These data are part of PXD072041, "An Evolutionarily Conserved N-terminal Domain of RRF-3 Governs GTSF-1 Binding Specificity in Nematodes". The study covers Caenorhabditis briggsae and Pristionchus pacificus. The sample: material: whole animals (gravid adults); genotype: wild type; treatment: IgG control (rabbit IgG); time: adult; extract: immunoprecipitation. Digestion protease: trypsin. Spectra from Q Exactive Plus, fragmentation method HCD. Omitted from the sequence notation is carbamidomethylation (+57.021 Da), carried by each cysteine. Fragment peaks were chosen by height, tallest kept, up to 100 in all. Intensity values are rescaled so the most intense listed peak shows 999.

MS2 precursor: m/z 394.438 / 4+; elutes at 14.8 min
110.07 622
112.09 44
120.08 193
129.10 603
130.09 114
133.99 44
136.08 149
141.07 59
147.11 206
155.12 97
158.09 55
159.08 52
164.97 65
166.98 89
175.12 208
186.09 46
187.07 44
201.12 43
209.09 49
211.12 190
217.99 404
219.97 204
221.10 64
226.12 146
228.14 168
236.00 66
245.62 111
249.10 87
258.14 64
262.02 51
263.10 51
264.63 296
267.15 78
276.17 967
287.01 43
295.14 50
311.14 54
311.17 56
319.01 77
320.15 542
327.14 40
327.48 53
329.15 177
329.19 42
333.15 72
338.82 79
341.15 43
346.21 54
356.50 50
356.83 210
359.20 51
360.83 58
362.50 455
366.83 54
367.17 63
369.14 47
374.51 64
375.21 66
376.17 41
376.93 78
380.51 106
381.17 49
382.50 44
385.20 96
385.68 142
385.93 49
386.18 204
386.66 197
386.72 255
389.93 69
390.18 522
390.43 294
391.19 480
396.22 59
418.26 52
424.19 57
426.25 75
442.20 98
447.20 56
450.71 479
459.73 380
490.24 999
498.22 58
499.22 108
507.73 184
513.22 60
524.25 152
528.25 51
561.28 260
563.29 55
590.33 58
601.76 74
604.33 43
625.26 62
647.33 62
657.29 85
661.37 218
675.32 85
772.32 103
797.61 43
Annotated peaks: 175.12 -> y(1)+ +R, 276.17 -> y(2)+ +T, 391.19 -> y(3)+ +D, 528.25 -> y(4)+ +H, 264.63 -> y(4)++, 657.29 -> y(5)+ +E, 329.15 -> y(5)++, 772.32 -> y(6)+ +D, 386.66 -> y(6)++, 450.71 -> y(7)++ +K, 507.73 -> y(8)++ +N, 338.82 -> y(8)+++, 362.50 -> y(9)+++ +A, 228.14 -> b(2)+ +AR, 375.21 -> b(3)+ +F, 490.24 -> b(4)+ +D, 245.62 -> b(4)++, 561.28 -> b(5)+ +A, 675.32 -> b(6)+ +N, 459.73 -> b(8)++ +KD, 524.25 -> b(9)++ +E, 158.09 -> y(1)-NH3+, 320.15 -> y(5)-H2O++, 442.20 -> y(7)-NH3++, 499.22 -> y(8)-NH3++, 211.12 -> b(2)-NH3+, 647.33 -> a(6)+, 389.93 -> precursor-H2O++++, 390.18 -> precursor-NH3++++, 159.08 -> int(DA-CO), 186.09 -> int(AN), 187.07 -> int(DA), 263.10 -> int(FD), 110.07 -> Imm-H, 112.09 -> Imm-R-NH3, 120.08 -> Imm-F, 390.43 -> precursor-NH3++++ 13C
Best candidate: ARFDANKDEHDTR (firm, 99%)
Modified residues: none
Explained intensity: 60%
Backbone bonds with an ion: 11 of 12
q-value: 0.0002
Source protein: NADH dehydrogenase [ubiquinone] 1 beta subcomplex subunit 9 (WBGene00115719, A0A2A6BV58)
Taxon: Pristionchus pacificus